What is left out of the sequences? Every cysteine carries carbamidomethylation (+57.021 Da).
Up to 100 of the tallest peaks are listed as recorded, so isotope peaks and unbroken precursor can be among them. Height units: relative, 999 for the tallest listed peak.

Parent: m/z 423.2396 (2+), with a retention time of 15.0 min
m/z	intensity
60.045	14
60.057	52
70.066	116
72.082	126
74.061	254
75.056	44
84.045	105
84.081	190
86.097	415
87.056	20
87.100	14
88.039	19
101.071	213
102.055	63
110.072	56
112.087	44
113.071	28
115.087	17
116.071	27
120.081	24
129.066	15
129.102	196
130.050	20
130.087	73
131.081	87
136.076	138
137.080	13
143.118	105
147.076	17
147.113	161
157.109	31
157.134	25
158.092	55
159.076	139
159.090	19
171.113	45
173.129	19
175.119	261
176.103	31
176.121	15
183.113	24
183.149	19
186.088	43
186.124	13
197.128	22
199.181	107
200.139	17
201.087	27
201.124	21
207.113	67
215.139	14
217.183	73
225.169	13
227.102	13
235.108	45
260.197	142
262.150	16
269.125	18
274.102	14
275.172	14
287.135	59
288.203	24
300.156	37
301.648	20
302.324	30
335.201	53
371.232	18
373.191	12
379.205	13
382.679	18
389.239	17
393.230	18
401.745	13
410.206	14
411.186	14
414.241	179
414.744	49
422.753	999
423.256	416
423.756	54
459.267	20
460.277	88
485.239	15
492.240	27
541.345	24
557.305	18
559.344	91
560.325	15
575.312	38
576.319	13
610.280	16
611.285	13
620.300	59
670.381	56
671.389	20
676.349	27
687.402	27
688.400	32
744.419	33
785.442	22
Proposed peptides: {"TGQVAEIK": "confident"}
Formula: C36H64N10O13 | Calculated mass: 844.4654 Da | Explained intensity: 44% | Species: Giardia duodenalis
Peak identities: 72.082 is immonium V | 74.061 is a1 | 84.045 is immonium E-H2O | 84.081 is immonium K-NH3 | 86.097 is immonium L/I | 87.100 is immonium L/I iso1 | 101.071 is immonium Q | 102.055 is immonium E | 129.102 is y1-H2O | 130.087 is y1-NH3 | 131.081 is a2 | 143.118 is VA-CO internal | 147.113 is y1 | 158.092 is GQ-CO internal | 159.076 is b2 | 171.113 is VA internal | 186.088 is GQ internal | 201.087 is AE internal | 260.197 is y2 | 269.125 is b3-H2O | 287.135 is b3 | 300.156 is VAE internal | 335.201 is y6-H2O^2+ | 371.232 is y3-H2O | 389.239 is y3 | 460.277 is y4 | 559.344 is y5 | 670.381 is y6-NH3 | 671.389 is y6-NH3 iso1 | 687.402 is y6 | 744.419 is y7

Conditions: Species: Giardia duodenalis assemblage B. Sample details: strain: WBC6; material: trophozoites; genotype: wild type (untransfected); medium: modified TYI-S-33. Proteins were cut into peptides with trypsin. Acquisition: HCD on Q Exactive HF.